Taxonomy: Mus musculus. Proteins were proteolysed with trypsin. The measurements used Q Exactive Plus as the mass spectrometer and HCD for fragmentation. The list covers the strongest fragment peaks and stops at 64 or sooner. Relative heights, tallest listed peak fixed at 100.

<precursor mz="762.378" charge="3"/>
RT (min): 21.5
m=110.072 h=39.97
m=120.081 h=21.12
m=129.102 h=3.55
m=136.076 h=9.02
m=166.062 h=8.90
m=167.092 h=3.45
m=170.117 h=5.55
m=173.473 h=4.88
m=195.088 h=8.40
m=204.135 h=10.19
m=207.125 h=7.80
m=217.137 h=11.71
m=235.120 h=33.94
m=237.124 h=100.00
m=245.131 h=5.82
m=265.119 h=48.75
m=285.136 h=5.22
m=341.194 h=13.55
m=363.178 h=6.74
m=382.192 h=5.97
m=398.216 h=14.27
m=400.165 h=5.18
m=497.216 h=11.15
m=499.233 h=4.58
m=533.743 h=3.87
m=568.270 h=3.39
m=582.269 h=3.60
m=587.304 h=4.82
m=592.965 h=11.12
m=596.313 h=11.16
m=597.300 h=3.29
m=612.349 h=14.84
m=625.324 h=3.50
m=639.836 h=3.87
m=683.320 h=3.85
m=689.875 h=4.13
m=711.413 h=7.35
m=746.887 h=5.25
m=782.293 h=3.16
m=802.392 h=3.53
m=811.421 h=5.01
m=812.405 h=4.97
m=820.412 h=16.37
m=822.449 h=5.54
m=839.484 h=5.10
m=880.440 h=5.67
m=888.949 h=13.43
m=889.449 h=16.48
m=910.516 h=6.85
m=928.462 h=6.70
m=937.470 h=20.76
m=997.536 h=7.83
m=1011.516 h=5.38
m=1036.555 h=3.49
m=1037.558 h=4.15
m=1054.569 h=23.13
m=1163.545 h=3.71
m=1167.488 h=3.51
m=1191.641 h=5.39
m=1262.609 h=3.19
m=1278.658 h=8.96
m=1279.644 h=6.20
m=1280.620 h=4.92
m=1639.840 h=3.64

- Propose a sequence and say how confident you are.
  TYFPHFDVSHGSAQVK(+86.04)GHGK (confidence 0.90)

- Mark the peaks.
  a2: 237.124
b2: 265.119
Imm-H: 110.072
PH internal: 235.120
y10: 1054.569
Imm-F: 120.081
y17^2: 937.470
y16^2 isotope: 889.449
y15^2: 820.412
y5: 612.349
y4: 398.216
y3: 341.194
y16^2: 888.949
y11^2: 596.313
PHFD internal: 497.216
y2: 204.135
Imm-Y: 136.076
y12: 1278.658
HG internal: 195.088
y9: 997.536
PH-CO internal: 207.125
y6: 711.413
y8: 910.516
y17-H2O^2: 928.462
FPH internal: 382.192
FP internal: 245.131
y16-NH3^2: 880.440
y7-NH3: 822.449
y11: 1191.641
y14^2: 746.887
HF internal: 285.136
HFD internal: 400.165
y7: 839.484
y15-H2O^2: 811.421
y11-H2O^2: 587.304
HFDV internal: 499.233
y10-NH3: 1037.558
y12^2: 639.836
PHFDVS internal: 683.320
y15: 1639.840
y1-H2O: 129.102
y10-H2O: 1036.555
HG-CO internal: 167.092

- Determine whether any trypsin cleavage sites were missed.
  No, none.

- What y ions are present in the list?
  y2, y3, y4, y5, y6, y7, y8, y9, y10, y11, y12, y14, y15, y16 and y17.